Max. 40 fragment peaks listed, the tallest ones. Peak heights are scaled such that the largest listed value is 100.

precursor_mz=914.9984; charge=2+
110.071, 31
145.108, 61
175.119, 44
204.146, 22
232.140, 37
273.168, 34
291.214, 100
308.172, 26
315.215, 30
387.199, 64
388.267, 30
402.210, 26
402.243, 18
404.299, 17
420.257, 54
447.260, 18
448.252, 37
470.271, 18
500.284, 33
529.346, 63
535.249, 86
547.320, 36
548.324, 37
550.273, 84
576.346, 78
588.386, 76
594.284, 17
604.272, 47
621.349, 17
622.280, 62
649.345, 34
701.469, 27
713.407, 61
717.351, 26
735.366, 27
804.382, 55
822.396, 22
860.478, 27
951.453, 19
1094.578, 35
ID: [iTRAQ4plex]-QEPGENSEILPSLK[iTRAQ4plex]
Confidence in the match: probable, 90%
Other candidates: none in contention
Modifications: an iTRAQ 4-plex tag on the N-terminus and an iTRAQ 4-plex tag on K14
Precursor error: +0.0 ppm
Explained intensity: 21%
Cleavages seen: 6 of 13
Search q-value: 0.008
Source protein: Glutathione peroxidase 3 (Gpx3, P46412)
Species: Mus musculus
Interpreted peaks: y1 = 291.21 | y2 = 404.30 | y4 = 588.39 | y5 = 701.47 | b1 = 273.17 | b2 = 402.21 | whole tag = 145.11

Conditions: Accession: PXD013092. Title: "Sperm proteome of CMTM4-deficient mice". Sample from Mus musculus. Conditions of this sample: material: sperm; itraq mix: Cmtm4 knockout and wild type. For digestion, trypsin was used. The measurements were made on Q Exactive.